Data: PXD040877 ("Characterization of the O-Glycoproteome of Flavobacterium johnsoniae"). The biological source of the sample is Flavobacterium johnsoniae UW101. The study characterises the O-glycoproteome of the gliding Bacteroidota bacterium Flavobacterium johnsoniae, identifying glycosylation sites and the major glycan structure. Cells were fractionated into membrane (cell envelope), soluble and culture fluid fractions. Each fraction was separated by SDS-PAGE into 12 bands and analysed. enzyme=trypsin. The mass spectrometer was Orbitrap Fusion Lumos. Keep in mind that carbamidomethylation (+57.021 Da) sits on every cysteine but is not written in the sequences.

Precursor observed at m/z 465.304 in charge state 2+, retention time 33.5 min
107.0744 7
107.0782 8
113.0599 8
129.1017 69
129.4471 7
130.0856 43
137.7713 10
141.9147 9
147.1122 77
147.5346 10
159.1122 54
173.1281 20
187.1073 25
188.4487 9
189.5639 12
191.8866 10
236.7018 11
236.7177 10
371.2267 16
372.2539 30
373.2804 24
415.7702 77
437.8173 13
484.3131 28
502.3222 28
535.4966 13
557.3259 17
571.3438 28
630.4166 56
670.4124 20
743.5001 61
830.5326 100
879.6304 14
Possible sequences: {"VSLKELLK": 0.99}
Mods: none | Formula: C43H80N10O12 | Calculated monoisotopic mass: 928.5957 Da | Bonds covered: 7 of 7 | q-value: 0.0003 | Source protein: Response regulator receiver protein (Fjoh_0792, A5FLT8) | Position in protein: 206-213 | Neutral mass: 928.593 Da | Order not fixed by the main ion series: none
Assignments: y_1-H2O = 129.10, y_1-NH3 = 130.09, y_1 = 147.11, a_2 = 159.11, b_2 = 187.11, internal-LKE = 371.23, y_6²⁺ = 372.25, y_3 = 373.28, y_7²⁺ = 415.77, y_4-H2O = 484.31, y_4 = 502.32, b_5 = 557.33, y_5 = 630.42, b_6 = 670.41, y_6 = 743.50, y_7 = 830.53